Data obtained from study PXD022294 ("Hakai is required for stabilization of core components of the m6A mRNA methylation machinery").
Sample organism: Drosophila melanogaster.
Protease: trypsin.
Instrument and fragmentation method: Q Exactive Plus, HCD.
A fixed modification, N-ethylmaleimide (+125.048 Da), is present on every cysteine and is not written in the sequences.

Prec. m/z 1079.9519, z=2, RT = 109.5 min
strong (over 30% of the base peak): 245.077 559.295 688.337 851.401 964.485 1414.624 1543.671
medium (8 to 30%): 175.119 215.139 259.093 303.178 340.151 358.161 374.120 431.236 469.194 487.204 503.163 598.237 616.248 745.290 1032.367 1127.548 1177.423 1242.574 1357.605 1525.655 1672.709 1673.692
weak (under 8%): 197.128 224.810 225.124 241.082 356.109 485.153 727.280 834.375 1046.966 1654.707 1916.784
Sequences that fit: {"ELDEEEGDDYLYEQQQR": 0.99}
PTMs: none; Molecular formula: C90H131N23O39; Calculated mass: 2157.8975 Da; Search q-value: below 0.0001; Species: Drosophila melanogaster; Precursor neutral mass: 2157.889 Da; Residues whose order the peaks leave open: E1-L2
Peak assignments: 851.401 y6; 1414.624 y11; 688.337 y5; 559.295 y4; 964.485 y7; 1543.671 y12; 245.077 int DE; 1242.574 y9; 431.236 y3; 1127.548 y8; 340.151 b3-H2O; 374.120 int DEE; 1357.605 y10; 259.093 int EE; 598.237 b5-H2O; 1672.709 y13; 175.119 y1; 469.194 b4-H2O; 303.178 y2; 215.139 a2; 503.163 int DEEE; 487.204 b4; 616.248 b5; 358.161 b3; 1525.655 y12-H2O; 745.290 b6; 1177.423 b10-H2O; 1032.367 b9; 727.280 b6-H2O; 1916.784 y15; 225.124 b2-H2O; 241.082 int EE-H2O; 356.109 int DEE-H2O; 834.375 y6-NH3; 1654.707 y13-H2O